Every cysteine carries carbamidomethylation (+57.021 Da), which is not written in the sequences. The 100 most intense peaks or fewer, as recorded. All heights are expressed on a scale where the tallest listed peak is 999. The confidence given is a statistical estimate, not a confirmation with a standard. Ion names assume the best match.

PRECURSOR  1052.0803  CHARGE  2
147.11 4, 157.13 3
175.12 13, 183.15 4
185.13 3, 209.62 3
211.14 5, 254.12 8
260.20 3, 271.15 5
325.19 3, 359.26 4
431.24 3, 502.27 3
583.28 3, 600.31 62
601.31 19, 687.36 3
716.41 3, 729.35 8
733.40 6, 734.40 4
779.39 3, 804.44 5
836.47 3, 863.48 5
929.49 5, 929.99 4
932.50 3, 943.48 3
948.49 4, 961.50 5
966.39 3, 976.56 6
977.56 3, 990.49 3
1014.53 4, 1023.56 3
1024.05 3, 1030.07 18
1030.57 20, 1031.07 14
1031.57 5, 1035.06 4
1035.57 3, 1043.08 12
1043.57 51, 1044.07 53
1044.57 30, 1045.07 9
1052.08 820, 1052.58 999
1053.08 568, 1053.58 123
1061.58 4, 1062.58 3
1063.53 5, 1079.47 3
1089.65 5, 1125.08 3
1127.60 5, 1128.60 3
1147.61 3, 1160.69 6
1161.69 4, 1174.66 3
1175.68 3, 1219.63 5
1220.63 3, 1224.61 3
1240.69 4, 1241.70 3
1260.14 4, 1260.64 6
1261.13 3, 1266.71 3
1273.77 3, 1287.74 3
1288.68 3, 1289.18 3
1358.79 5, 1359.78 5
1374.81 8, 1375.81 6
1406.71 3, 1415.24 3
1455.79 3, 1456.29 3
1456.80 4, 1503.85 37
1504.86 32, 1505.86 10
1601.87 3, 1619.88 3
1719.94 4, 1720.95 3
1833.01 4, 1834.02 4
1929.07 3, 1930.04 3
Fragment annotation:
m/z 175.12: y1+
m/z 431.24: y4+
m/z 502.27: y5+
m/z 716.41: y7+
m/z 863.48: y8+
m/z 976.56: y9+
m/z 1089.65: y10+
m/z 1160.69: y11+
m/z 1273.77: y12+
m/z 1374.81: y13+
m/z 1503.85: y14+
m/z 1719.94: y16+
m/z 1833.01: y17+
m/z 271.15: b2+
m/z 600.31: b5+
m/z 729.35: b6+
m/z 943.48: b8+
m/z 1014.53: b9+
m/z 1127.60: b10+
m/z 1240.69: b11+
m/z 254.12: b2-NH3+
m/z 583.28: b5-NH3+
m/z 1043.08: prec-H2O++
m/z 1043.57: prec-NH3++
m/z 1052.08: prec++
m/z 157.13: internal LA-CO
m/z 185.13: internal LA
m/z 601.31: b5+ isotope
m/z 977.56: y9+ isotope
m/z 1044.07: prec-NH3++ isotope
m/z 1044.57: prec-NH3++ 2nd isotope
m/z 1045.07: prec-NH3++ 3rd isotope
m/z 1052.58: prec++ isotope
m/z 1053.08: prec++ 2nd isotope
m/z 1053.58: prec++ 3rd isotope
m/z 1128.60: b10+ isotope
m/z 1161.69: y11+ isotope
m/z 1241.70: b11+ isotope
m/z 1375.81: y13+ isotope
m/z 1504.86: y14+ isotope
m/z 1505.86: y14+ 2nd isotope
m/z 1834.02: y17+ isotope
First choice: NRITDETLALLFTLAGQAR
Reliability: 99%
PTMs: none
Formula: C92H155N27O29
Monoisotopic mass: 2102.1484 Da
Matched intensity: 92%
Bond coverage: 13 of 18
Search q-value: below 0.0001
Protein: Glucose-6-phosphate isomerase (pgi, A0A367PP89)
Location: 53-71
Organism: Cupriavidus necator
Measured neutral mass: 2102.146 Da

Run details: Source organism: Cupriavidus necator H16. Recorded for this sample: strain: H16 (DSM 428); genome: GCA_000009285.2; material: whole cells; setting: chemostat steady state; medium: minimal medium, ammonium limitation (fructose carbon source); dilution rate: 0.20 per hour. Proteins were proteolysed with trypsin. Acquired on Q Exactive HF with HCD.